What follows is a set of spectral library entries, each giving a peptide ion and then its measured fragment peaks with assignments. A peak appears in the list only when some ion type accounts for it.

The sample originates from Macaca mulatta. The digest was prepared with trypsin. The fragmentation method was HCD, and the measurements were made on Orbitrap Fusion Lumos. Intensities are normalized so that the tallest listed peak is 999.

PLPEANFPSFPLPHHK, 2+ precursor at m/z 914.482
183.149 303 a2
185.093 55 internal PS
199.108 72 internal PE-CO
211.145 143 b2
227.102 197 internal PE
284.173 140 y2
298.140 209 internal PEA
372.179 52 internal PHH
412.184 258 internal PEAN
518.285 298 y4
559.254 151 internal PEANF
728.425 176 y6
752.369 105 b7-NH3
769.383 87 b7
809.415 372 y14++
809.916 431 y14++ 13C
1059.573 999 y9
1100.532 68 b10
1206.647 152 y10
1320.682 110 y11
1321.685 123 y11 13C
1391.726 155 y12
1617.804 157 y14
1618.804 210 y14 13C
How sure: 99%